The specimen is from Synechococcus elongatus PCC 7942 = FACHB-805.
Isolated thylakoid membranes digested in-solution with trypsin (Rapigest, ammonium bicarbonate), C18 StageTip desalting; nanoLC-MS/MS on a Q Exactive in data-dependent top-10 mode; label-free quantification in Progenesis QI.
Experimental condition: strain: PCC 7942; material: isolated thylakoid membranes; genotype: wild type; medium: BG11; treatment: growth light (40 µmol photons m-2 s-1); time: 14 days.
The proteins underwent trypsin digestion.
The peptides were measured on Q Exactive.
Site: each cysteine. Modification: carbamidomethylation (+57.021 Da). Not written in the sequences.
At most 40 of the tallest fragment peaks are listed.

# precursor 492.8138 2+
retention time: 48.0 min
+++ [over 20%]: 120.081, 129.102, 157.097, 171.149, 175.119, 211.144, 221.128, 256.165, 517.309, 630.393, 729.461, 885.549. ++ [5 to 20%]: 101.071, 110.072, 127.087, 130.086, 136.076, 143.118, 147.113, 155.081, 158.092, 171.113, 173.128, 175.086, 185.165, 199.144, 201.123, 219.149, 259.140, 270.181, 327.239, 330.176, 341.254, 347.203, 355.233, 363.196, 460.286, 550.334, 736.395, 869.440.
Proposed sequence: VGVVLGLATR, confident, 99%
Mods: none; Elemental formula: C44H81N13O12; Error: +0.3 ppm; Organism: Synechococcus elongatus; Peptide ends: one end was not made by the enzyme; Stretches of unproven order: A8-T9
Peak assignments: y1 175.119, y3 347.203, y4 460.286, y5 517.309, y6 630.393, y7 729.461, y9 885.549, b2 157.097, b3 256.165, b4 355.233, y1-NH3 158.092, y2-NH3 259.140, y3-NH3 330.176, a2 129.102, a4 327.239, internal LG-CO 143.118, internal LG 171.113, internal VV-CO 171.149, internal VV 199.144, internal VLG 270.181